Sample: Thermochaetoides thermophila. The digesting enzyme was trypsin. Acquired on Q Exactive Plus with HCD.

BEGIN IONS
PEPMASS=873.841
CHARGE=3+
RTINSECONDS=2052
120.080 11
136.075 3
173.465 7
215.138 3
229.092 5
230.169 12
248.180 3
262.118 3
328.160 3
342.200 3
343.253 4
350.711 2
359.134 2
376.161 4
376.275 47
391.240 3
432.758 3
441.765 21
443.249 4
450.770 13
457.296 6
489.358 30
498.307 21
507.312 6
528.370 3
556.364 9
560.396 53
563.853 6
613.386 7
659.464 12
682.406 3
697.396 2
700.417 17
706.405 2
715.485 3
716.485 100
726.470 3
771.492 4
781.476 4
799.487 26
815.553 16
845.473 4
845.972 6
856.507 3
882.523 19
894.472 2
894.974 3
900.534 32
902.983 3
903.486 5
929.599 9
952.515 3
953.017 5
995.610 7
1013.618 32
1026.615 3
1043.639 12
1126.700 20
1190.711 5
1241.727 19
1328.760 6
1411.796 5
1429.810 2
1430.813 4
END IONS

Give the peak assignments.
* 376.275 = y1+ +K(tmt)
* 489.358 = y2+ +I
* 560.396 = y3+ +A
* 659.464 = y4+ +V
* 716.485 = y5+ +G
* 815.553 = y6+ +V
* 929.599 = y7+ +N
* 1043.639 = y8+ +N
* 1190.711 = y9+ +F
* 343.253 = b1+ +(tmt)-L
* 457.296 = b2+ +N
* 556.364 = b3+ +V
* 613.386 = b4+ +G
* 700.417 = b5+ +S
* 799.487 = b6+ +V
* 900.534 = b7+ +T
* 1013.618 = b8+ +L
* 1126.700 = b9+ +L
* 1241.727 = b10+ +D
* 1328.760 = b11+ +S
* 1429.810 = b12+ +T
* 1026.615 = y8-NH3+
* 682.406 = b5-H2O+
* 781.476 = b6-H2O+
* 882.523 = b7-H2O+
* 995.610 = b8-H2O+
* 1411.796 = b12-H2O+
* 528.370 = a3+
* 771.492 = a6+
* 215.138 = internal TL
* 229.092 = internal NN
* 262.118 = internal FN
* 328.160 = internal NNV
* 342.200 = internal LLD
* 376.161 = internal FNN
* 443.249 = internal TLLD
* 120.080 = Imm-F
* 230.169 = cleaved tag
* 1430.813 = b12+ isotope

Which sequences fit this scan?
#1 (tmt)-LNVGSVTLLDSTFNNVGVAIK(tmt) (0.99)